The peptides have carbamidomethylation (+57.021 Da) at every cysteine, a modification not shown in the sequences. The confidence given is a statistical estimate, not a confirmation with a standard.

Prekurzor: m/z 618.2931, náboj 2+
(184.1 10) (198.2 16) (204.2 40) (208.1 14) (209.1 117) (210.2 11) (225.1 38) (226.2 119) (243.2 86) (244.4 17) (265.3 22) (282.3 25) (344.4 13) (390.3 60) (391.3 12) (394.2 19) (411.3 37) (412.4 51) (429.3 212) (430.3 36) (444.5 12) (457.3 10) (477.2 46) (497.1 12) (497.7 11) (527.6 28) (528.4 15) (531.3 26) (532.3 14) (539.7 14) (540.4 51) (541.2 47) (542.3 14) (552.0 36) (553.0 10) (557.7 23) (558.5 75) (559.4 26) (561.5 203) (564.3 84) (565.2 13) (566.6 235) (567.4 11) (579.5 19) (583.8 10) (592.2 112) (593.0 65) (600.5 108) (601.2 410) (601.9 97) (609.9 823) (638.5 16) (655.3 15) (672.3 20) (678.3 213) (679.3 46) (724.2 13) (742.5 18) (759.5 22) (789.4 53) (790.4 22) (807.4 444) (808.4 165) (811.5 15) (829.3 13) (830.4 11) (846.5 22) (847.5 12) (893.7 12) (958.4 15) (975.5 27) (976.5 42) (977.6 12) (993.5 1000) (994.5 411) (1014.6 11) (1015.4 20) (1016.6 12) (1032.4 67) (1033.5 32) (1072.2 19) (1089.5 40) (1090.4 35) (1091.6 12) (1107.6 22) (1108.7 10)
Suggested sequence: NKWENSSWGK
Chance of being right: 99%
Molecular formula: C55H78N16O17; Calculated monoisotopic mass: 1234.5731 Da; Intensity explained: 56%; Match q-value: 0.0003; Observed mass: 1234.572 Da
Ions assigned:
- 204.2: y2+
- 225.1: b2-H2O+
- 226.2: b2-NH3+
- 243.2: b2+
- 390.3: y3+
- 391.3: y3+ iso1
- 411.3: b3-H2O+
- 429.3: b3+
- 430.3: b3+ iso1
- 477.2: y4+
- 540.4: b4-H2O+
- 561.5: y9++
- 564.3: y5+
- 565.2: y5+ iso1
- 678.3: y6+
- 679.3: y6+ iso1
- 759.5: b6+
- 789.4: y7-H2O+
- 807.4: y7+
- 808.4: y7+ iso1
- 846.5: b7+
- 847.5: b7+ iso1
- 975.5: y8-H2O+
- 976.5: y8-NH3+
- 977.6: y8-NH3+ iso1
- 993.5: y8+
- 994.5: y8+ iso1
- 1032.4: b8+
- 1033.5: b8+ iso1
- 1089.5: b9+
- 1090.4: b9+ iso1

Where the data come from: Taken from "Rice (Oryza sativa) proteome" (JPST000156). The sample originates from Oryza sativa. The sample: material: undifferentiated cultured cells; extract: tryptic digest. Proteolysis: trypsin. Spectrometer: LTQ Orbitrap. Fragments were measured at unit resolution, so match them within 0.5 m/z.